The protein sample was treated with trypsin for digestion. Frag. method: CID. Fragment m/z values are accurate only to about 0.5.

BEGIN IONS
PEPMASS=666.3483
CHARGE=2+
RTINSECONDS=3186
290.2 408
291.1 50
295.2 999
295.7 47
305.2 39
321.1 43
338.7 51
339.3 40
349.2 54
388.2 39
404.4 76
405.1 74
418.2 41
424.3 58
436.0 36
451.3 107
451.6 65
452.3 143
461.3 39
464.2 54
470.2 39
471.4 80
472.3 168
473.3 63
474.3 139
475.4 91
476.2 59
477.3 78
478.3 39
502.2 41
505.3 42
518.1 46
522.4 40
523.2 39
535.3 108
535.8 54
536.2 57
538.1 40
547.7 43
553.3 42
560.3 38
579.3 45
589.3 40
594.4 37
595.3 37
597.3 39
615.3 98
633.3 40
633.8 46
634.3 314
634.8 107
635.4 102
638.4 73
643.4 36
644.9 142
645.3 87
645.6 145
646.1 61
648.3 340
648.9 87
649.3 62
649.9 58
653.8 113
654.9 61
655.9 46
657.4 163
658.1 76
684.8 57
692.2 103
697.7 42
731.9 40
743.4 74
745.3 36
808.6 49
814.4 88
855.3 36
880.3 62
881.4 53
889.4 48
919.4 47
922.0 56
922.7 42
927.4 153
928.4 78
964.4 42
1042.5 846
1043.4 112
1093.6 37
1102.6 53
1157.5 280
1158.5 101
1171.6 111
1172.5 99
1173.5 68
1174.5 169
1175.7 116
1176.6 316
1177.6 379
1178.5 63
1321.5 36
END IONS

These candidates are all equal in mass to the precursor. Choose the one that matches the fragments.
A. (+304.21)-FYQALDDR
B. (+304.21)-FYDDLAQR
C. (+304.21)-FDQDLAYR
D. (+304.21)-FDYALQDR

A = (+304.21)-FYQALDDR.

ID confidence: confident
Fragment ions:
- y5++, 295.2
- b6, 1042.5
- y2, 290.2
- b7, 1157.5
- precursor-H2O++, 657.4
- b5, 927.4
- b1, 452.3
- b6 isotope, 1043.4
- b7 isotope, 1158.5
- b2, 615.3
- b4, 814.4
- b5 isotope, 928.4
- y3, 405.1
- b3, 743.4
- y7, 880.3
- a1, 424.3
- y5, 589.3
- y3-NH3, 388.2
- b2-H2O, 597.3